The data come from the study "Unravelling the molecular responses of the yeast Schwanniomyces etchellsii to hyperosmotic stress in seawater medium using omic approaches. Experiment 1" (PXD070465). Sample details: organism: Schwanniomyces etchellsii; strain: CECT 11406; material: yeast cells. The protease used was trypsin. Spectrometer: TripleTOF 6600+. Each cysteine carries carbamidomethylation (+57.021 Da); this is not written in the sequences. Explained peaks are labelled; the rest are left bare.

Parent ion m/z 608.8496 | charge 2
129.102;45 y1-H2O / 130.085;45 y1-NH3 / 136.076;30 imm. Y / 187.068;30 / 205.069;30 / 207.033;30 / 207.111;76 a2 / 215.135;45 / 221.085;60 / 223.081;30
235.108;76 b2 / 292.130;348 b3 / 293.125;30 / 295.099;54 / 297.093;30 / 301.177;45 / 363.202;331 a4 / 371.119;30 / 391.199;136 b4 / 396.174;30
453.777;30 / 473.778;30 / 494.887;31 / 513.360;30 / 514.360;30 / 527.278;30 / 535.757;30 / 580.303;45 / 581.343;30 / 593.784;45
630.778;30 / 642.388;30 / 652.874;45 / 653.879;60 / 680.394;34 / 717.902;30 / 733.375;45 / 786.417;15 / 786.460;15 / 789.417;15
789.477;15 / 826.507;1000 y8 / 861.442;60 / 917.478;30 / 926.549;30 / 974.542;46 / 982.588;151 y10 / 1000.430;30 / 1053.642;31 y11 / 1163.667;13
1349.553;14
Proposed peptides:
#1 YAGVPALLGEVK [0.90]
PTMs: none | Calculated mass: 1215.6863 Da | Error: -1.4 ppm | Explained intensity: 63% | Bonds covered: 4 of 11 | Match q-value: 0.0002 | Order taken from the database: P5-K12